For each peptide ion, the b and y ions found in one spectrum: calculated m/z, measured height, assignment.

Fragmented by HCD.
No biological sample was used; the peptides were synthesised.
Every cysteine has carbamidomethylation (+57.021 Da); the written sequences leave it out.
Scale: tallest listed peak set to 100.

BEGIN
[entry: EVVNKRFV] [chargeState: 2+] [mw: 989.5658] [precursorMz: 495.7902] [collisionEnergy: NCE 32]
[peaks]
229.118 (37) "b2"
275.179 (2) "y4^2"
328.187 (3) "b3"
332.200 (20) "y5^2"
381.735 (31) "y6^2"
421.256 (46) "y3"
431.269 (15) "y7^2"
437.251 (2) "b7^2"
549.351 (37) "y4"
663.394 (95) "y5"
762.462 (100) "y6"
861.531 (3) "y7"
873.494 (1) "b7"
END

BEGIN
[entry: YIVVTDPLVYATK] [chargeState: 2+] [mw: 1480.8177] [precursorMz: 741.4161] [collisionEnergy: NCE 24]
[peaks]
147.113 (2) "y1"
248.160 (3) "y2"
277.155 (100) "b2"
319.198 (4) "y3"
376.223 (64) "b3"
396.237 (1) "y7^2"
475.292 (13) "b4"
482.261 (14) "y4"
504.274 (1) "y9^2"
553.808 (2) "y10^2"
576.339 (5) "b5"
581.329 (3) "y5"
603.342 (7) "y11^2"
659.884 (1) "y12^2"
691.366 (5) "b6"
791.466 (43) "y7"
901.503 (1) "b8"
906.493 (30) "y8"
1000.571 (2) "b9"
1007.541 (97) "y9"
1106.609 (77) "y10"
1205.678 (97) "y11"
1318.762 (1) "y12"
END

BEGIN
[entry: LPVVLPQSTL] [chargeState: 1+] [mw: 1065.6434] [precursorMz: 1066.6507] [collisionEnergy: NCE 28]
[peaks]
211.144 (2) "b2"
310.213 (8) "b3"
409.281 (51) "b4"
448.240 (2) "y4"
522.365 (32) "b5"
545.293 (100) "y5"
619.418 (2) "b6"
658.377 (19) "y6"
747.476 (4) "b7"
757.445 (2) "y7"
834.508 (3) "b8"
935.556 (3) "b9"
953.567 (2) "y9"
END

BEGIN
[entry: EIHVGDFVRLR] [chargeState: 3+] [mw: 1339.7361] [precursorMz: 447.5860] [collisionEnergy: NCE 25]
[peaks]
175.119 (3) "y1"
243.134 (3) "b2"
345.724 (48) "y5^2"
380.193 (16) "b3"
403.238 (3) "y6^2"
431.748 (78) "y7^2"
479.261 (3) "b4"
481.283 (100) "y8^2"
549.812 (98) "y9^2"
651.310 (7) "b6"
END

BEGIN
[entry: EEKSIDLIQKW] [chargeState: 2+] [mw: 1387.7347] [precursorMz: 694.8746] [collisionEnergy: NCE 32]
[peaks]
205.097 (36) "y1"
259.092 (9) "b2"
333.192 (100) "y2"
461.251 (32) "y3"
474.219 (19) "b4"
565.832 (22) "y9^2"
574.335 (15) "y4"
587.304 (9) "b5"
592.830 (9) "b10^2"
630.353 (12) "y10^2"
687.419 (17) "y5"
702.330 (25) "b6"
802.446 (25) "y6"
815.415 (25) "b7"
915.530 (18) "y7"
928.499 (22) "b8"
1002.562 (37) "y8"
1056.557 (17) "b9"
1130.657 (16) "y9"
END

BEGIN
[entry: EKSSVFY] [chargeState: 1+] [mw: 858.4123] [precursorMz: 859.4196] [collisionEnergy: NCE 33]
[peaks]
258.145 (100) "b2"
329.150 (77) "y2"
345.177 (80) "b3"
432.209 (38) "b4"
531.277 (88) "b5"
678.346 (62) "b6"
END

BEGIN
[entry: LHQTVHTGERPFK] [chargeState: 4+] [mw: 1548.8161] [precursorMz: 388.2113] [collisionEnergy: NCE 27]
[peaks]
147.113 (31) "y1"
251.150 (80) "b2"
324.507 (33) "y8^3"
338.692 (3) "y5^2"
357.530 (5) "y9^3"
358.696 (13) "b6^2"
367.203 (17) "y6^2"
379.209 (22) "b3"
387.204 (10) "b10^3"
409.219 (14) "b7^2"
417.727 (80) "y7^2"
433.898 (14) "y11^3"
468.577 (33) "b12^3"
479.585 (100) "y12^3"
480.257 (76) "b4"
486.257 (59) "y8^2"
535.791 (9) "y9^2"
579.325 (19) "b5"
586.315 (17) "y10^2"
650.344 (12) "y11^2"
733.399 (33) "y6"
834.447 (31) "y7"
END

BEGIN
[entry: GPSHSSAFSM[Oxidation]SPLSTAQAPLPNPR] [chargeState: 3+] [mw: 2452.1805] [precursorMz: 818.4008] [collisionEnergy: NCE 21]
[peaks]
272.172 (11) "y2"
347.206 (7) "y6^2"
382.724 (10) "y7^2"
483.267 (23) "y4"
576.312 (10) "y11^2"
596.352 (8) "y5"
651.793 (14) "b13^2"
681.380 (24) "y13^2"
693.404 (100) "y6"
695.309 (15) "b14^2"
724.896 (11) "y14^2"
745.833 (17) "b15^2"
764.441 (41) "y7"
771.342 (8) "b8"
781.351 (20) "b16^2"
845.380 (36) "b17^2"
858.374 (7) "b9"
880.899 (89) "b18^2"
892.500 (34) "y8"
963.537 (17) "y9"
985.967 (17) "b20^2"
1064.585 (19) "y10"
1091.515 (13) "b22^2"
1092.442 (10) "b11"
1151.617 (13) "y11"
1264.701 (6) "y12"
1302.578 (9) "b13"
END

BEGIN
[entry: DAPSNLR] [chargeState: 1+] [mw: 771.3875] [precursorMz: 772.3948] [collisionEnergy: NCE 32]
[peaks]
175.119 (12) "y1"
288.203 (3) "y2"
485.199 (1) "b5"
586.331 (6) "y5"
598.283 (2) "b6"
657.368 (100) "y6"
END

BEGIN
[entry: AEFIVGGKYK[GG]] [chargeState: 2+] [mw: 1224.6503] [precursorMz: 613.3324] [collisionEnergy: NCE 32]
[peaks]
201.087 (60) "b2"
261.156 (23) "y1"
348.155 (90) "b3"
383.216 (2) "y6^2"
424.219 (37) "y2"
461.239 (18) "b4"
552.314 (16) "y3"
560.308 (2) "b5"
609.336 (23) "y4"
666.357 (100) "y5"
765.425 (97) "y6"
878.509 (20) "y7"
1025.578 (8) "y8"
END

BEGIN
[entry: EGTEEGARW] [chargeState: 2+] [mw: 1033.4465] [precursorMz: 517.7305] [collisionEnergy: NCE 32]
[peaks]
187.071 (7) "b2"
205.097 (12) "y1"
288.119 (3) "b3"
361.198 (11) "y2"
432.235 (12) "y3"
489.257 (100) "y4"
618.299 (79) "y5"
747.342 (34) "y6"
830.364 (3) "b8"
848.390 (13) "y7"
905.411 (13) "y8"
END

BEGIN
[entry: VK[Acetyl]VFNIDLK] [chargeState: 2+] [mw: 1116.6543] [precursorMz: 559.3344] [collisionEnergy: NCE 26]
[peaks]
147.113 (5) "y1"
260.197 (17) "y2"
270.181 (65) "b2"
369.250 (18) "b3"
375.224 (5) "y3"
488.308 (3) "y4"
509.800 (24) "y8^2"
516.318 (2) "b4"
602.351 (8) "y5"
630.361 (2) "b5"
743.445 (3) "b6"
749.419 (42) "y6"
848.488 (100) "y7"
858.472 (5) "b7"
1018.593 (10) "y8"
END

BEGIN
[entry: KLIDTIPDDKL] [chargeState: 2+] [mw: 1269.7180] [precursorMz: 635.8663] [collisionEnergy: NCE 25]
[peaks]
132.102 (3) "y1"
242.186 (17) "b2"
260.197 (22) "y2"
355.270 (18) "b3"
375.224 (46) "y3"
470.297 (23) "b4"
490.251 (4) "y4"
570.319 (7) "b10^2"
571.345 (12) "b5"
587.304 (100) "y5"
684.429 (90) "b6"
700.388 (9) "y6"
781.482 (2) "b7"
801.435 (16) "y7"
896.509 (33) "b8"
916.462 (23) "y8"
1011.536 (27) "b9"
1029.546 (35) "y9"
1139.631 (3) "b10"
1142.630 (18) "y10"
END